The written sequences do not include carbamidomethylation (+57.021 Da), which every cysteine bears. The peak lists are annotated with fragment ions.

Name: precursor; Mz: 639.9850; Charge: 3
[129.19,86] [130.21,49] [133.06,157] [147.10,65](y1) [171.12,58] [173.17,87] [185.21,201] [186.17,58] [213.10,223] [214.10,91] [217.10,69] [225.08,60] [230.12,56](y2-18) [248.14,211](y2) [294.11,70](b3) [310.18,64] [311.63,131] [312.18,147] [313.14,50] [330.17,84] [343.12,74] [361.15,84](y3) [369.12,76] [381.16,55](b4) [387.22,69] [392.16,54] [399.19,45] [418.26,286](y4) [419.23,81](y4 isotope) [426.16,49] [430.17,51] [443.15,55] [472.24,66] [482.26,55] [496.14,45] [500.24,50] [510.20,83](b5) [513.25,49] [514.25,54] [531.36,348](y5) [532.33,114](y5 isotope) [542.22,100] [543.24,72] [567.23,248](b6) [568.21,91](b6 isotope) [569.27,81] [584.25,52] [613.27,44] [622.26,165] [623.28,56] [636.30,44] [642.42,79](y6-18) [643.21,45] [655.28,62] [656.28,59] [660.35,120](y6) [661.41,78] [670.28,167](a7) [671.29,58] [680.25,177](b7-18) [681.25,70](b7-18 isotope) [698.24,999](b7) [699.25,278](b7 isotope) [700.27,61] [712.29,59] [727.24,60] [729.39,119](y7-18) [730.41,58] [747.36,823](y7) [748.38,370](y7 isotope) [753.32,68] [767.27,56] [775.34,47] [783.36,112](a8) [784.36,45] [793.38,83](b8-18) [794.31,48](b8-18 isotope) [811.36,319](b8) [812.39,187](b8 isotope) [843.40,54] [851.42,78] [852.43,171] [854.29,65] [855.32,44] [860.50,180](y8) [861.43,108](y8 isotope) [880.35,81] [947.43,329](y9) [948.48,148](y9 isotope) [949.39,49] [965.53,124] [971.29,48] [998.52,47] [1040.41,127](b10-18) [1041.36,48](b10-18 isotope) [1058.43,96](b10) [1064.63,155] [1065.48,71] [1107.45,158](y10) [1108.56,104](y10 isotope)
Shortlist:
#1 GVHSEGMICSLSELGLTK (0.99)
Modifications: only the fixed ones
Chemical formula: C80H136N22O28S2
Monoisotopic mass: 1916.9336 Da
Precursor mass error: -0.2 ppm
Explained intensity: 60%
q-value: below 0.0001
Protein match: Phenylalanine--tRNA ligase beta subunit (pheT, Q113M0)
Organism: Trichodesmium erythraeum

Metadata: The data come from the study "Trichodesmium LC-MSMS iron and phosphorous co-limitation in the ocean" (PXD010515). The sample was obtained from Trichodesmium erythraeum IMS101. Recorded for this sample: strain: IMS101. Digestion enzyme: trypsin. Data acquired on Orbitrap Fusion. Fragments were measured at unit resolution, so match them within 0.5 m/z.